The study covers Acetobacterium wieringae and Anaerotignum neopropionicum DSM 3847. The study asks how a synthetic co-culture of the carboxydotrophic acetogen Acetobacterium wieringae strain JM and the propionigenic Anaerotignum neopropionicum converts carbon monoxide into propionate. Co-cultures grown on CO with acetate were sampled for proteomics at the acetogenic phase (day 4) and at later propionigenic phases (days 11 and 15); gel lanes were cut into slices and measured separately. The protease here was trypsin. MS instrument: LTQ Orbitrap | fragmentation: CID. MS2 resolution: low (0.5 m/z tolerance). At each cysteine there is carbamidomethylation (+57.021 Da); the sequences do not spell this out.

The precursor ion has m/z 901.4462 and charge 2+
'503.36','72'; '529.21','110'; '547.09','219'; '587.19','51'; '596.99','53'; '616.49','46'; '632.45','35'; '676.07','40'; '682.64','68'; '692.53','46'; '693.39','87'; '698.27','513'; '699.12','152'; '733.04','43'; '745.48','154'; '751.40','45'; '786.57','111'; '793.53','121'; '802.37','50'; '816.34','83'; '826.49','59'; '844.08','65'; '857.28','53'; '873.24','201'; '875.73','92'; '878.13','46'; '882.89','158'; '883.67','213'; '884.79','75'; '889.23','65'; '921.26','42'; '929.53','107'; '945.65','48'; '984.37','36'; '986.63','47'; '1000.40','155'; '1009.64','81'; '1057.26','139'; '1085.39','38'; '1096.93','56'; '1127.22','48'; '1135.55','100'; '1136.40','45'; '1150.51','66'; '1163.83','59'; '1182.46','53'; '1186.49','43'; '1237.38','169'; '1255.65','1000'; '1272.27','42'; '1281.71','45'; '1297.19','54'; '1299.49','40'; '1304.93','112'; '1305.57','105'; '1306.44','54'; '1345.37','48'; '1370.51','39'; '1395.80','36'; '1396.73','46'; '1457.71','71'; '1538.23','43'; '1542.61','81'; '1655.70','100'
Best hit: DTQSDPGTALAELENLK, 0.99
Modifications: none | Formula: C75H124N20O31 | Cleavages seen: 12 of 16 | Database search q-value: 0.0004 | Observed mass: 1800.878 Da
Ions assigned: b5-H2O (529.21), b5 (547.09), y6 (745.48), y15(2+) (793.53), b8 (802.37), y7 (816.34), y16(2+) (844.08), b9 (873.24), y8 (929.53), y9 (1000.40), b11 (1057.26), b12 (1186.49), y12 (1255.65), b13 (1299.49), y14 (1457.71), b15 (1542.61), b16 (1655.70)